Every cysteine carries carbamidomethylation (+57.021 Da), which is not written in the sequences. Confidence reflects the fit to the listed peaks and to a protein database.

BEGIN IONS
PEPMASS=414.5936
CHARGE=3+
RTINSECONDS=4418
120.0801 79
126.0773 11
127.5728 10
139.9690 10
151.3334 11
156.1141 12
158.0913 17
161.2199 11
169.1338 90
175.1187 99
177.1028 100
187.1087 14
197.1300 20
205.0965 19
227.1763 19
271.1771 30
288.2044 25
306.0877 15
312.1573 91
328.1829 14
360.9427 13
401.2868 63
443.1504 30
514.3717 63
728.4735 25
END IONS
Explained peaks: 175.1187 (y1) | 288.2044 (y2) | 401.2868 (y3) | 514.3717 (y4) | 728.4735 (y6) | 205.0965 (b2) | 158.0913 (y1-NH3) | 271.1771 (y2-NH3) | 177.1028 (a2) | 169.1338 (int PV-CO) | 197.1300 (int PV) | 227.1763 (int LI) | 312.1573 (int PVD) | 120.0801 (imm F)
Shortlist:
* GFIPVDVLIIR (99%)
Modified residues: none | Calculated mass: 1240.7543 Da | Bond coverage: 6 of 10 | Neutral mass: 1240.759 Da | Order not fixed by the main ion series: G1-F2, I3-V5, D6-V7

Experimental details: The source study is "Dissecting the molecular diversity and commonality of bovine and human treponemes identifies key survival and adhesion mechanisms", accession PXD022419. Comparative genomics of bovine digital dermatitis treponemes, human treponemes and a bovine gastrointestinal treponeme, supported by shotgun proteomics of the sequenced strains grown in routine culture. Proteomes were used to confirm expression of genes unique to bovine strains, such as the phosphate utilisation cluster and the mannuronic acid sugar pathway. Sample conditions: material: cell pellet. The protease here was trypsin. For these measurements the instrument was Q Exactive.